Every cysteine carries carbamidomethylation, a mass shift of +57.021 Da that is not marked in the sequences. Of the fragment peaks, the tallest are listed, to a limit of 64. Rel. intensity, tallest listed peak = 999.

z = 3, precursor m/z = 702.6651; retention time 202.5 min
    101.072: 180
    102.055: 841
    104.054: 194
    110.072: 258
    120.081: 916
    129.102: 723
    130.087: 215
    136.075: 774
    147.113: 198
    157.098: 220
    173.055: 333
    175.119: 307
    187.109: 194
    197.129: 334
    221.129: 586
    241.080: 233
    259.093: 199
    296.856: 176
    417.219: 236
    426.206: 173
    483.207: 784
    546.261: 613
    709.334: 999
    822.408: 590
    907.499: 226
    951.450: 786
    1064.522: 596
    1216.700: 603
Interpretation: [-17.0265]-QLEEVSNQMLELYEQNR - almost certain
PTMs: cyclisation to pyroglutamate on the N-terminus | Molecular formula: C89H140N24O33S | Mass error: -0.0 ppm | Bond coverage: 6 of 16 | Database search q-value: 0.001 | Observed mass: 2104.973 Da | Order not shown by the fragments: Q1-E4, V5-L10, L12-Y13, Q15-N16
Marked peaks: 102.055 = immonium E, 951.450 = y7, 483.207 = b4, 136.075 = immonium Y, 546.261 = y4, 822.408 = y6, 197.129 = a2, 175.119 = y1, 417.219 = y3, 241.080 = int(EE-H2O), 259.093 = int(EE), 187.109 = int(VS), 104.054 = immonium M, 101.072 = immonium Q

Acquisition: enzyme=trypsin. Run on Q Exactive.